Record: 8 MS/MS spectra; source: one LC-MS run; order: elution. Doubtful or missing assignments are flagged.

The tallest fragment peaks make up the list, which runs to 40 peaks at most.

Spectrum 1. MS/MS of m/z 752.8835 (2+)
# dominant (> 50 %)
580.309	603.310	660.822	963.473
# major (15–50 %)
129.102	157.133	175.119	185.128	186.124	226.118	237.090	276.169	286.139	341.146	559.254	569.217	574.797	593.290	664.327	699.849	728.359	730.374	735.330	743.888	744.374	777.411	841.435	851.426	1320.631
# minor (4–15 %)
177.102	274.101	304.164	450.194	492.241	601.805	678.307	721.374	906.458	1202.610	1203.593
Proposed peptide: AIDGK(cam)GEIATSETR
Probability: 85%
Also possible: none in contention
PTMs: carbamidomethylation on K5
Annotated peaks: a2 (157.13), y1 (175.12), b2 (185.13), y2 (276.17), int. IDG (286.14), y4 (492.24), y10++ (574.80), y5 (593.29), y11++ (603.31), y12++ (660.82), y6 (664.33), b7 (728.36), precursor-H2O++ (743.89), precursor-NH3++ (744.37), y7 (777.41), b8 (841.44), y8 (906.46), y9 (963.47), y12 (1320.63)

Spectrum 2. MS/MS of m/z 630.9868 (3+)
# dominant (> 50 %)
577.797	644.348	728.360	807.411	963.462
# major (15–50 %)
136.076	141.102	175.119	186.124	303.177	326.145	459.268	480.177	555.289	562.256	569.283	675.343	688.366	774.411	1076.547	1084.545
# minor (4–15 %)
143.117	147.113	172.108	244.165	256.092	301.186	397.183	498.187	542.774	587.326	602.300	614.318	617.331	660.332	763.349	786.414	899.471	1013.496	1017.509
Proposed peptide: KPEYVAPGGNAYGQK(fo)QR
Probability: 90%
Also possible: none in contention
PTMs: formylation on K15
Annotated peaks: immonium Y (136.08), y1 (175.12), y2 (303.18), int. PGGN (326.15), int. PGGNA (397.18), y3 (459.27), b11++ (542.77), y4 (587.33), y11++ (602.30), b5 (617.33), y5 (644.35), b6 (688.37), y6 (807.41), b11 (1084.55)

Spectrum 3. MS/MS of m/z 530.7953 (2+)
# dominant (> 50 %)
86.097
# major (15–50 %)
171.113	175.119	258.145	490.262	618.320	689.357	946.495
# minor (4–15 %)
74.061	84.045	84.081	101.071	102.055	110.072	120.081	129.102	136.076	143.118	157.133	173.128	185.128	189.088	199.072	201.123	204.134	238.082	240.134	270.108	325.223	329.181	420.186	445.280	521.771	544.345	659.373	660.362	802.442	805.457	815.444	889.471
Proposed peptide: LGSLAQSLDR as its M+1 isotope
Probability: 99%
Also possible: none in contention
PTMs: none
Annotated peaks: immonium Q-NH3 (84.05), immonium L/I (86.10), immonium Q (101.07), a2 (143.12), int. LA-CO (157.13), b2 (171.11), int. SL-CO (173.13), y1 (175.12), int. LA (185.13), int. SL (201.12), b3-H2O (240.13), b3 (258.15), int. QSL (329.18), y4 (490.26), y5 (618.32), y6 (689.36), y7 (802.44), y8 (889.47), y9 (946.50)

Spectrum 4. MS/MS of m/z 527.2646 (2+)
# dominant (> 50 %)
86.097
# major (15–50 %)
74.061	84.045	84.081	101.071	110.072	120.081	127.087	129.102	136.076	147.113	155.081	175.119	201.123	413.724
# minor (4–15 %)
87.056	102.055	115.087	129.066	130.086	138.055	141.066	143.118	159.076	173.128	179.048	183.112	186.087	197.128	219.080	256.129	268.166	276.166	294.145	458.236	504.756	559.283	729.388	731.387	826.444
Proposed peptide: no reliable match

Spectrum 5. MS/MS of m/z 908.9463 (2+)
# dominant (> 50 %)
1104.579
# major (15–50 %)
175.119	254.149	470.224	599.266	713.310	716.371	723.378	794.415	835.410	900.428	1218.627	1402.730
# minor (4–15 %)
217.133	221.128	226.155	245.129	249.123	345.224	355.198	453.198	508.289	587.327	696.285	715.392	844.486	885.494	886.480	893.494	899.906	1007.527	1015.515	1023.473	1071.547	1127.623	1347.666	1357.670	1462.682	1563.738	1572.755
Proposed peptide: (+26)-LNTDENPNVASQYGIR
Probability: 80%
Also possible: none in contention
Annotated peaks: y1 (175.12), a2 (226.16), b2 (254.15), y3 (345.22), b3 (355.20), b4-NH3 (453.20), b4 (470.22), y4 (508.29), b5 (599.27), b6-NH3 (696.29), b6 (713.31), y6 (723.38), y7 (794.42), precursor-NH3++ (900.43), y9 (1007.53), b9 (1023.47), y10 (1104.58), y11 (1218.63), y12 (1347.67), y13 (1462.68), y14 (1563.74)

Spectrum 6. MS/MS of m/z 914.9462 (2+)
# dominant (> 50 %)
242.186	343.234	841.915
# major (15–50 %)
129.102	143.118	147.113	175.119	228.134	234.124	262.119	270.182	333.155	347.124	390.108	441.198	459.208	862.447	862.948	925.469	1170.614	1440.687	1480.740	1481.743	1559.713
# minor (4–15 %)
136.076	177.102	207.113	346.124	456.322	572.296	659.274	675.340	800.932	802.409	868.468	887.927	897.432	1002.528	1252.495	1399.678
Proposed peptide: (cam)-LVC(cam)NDPASIQAELADR
Probability: 35%
Also possible: none in contention
Annotated peaks: a1 (143.12), y1 (175.12), a2 (242.19), b2 (270.18), int. C(cam)ND (390.11), b5 (659.27), y7 (802.41), y9 (1002.53), y11 (1170.61), y13 (1399.68), y14 (1559.71)

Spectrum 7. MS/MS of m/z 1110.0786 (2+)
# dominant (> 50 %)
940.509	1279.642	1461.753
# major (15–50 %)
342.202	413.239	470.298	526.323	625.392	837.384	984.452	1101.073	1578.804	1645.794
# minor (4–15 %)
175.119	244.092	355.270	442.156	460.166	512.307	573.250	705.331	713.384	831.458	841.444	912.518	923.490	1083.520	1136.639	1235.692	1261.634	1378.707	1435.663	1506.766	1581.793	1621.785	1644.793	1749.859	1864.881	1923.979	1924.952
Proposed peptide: KLIDQDQVPVVFGGW(ox)TSASR
Probability: 65%
Also possible: none in contention
Annotated peaks: y1 (175.12), int. DQ (244.09), int. LID (342.20), b3 (355.27), b4 (470.30), y6-H2O (705.33), b6 (713.38), y8 (837.38), b7 (841.44), a8 (912.52), b8-NH3 (923.49), b8 (940.51), y9 (984.45), y10 (1083.52), precursor-H2O++ (1101.07), b10 (1136.64), b11 (1235.69), y12-H2O (1261.63), y12 (1279.64), y13 (1378.71), y14 (1506.77), y15 (1621.79), y16 (1749.86), y17 (1864.88)

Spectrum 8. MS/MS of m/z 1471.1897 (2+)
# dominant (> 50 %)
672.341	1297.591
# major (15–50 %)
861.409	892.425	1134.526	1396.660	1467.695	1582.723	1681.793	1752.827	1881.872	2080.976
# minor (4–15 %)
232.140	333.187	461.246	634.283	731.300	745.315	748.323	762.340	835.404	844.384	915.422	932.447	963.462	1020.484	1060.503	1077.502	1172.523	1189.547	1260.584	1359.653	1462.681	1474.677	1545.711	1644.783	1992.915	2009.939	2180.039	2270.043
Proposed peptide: no reliable match

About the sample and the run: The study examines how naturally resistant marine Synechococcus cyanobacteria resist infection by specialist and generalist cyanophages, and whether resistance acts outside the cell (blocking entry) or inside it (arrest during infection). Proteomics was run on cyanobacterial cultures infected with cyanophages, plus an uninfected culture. Sample conditions: organism: Synechococcus; treatment: cyanophage infection. Protein digestion was performed with trypsin. Fragmentation by HCD; spectra measured on Q Exactive.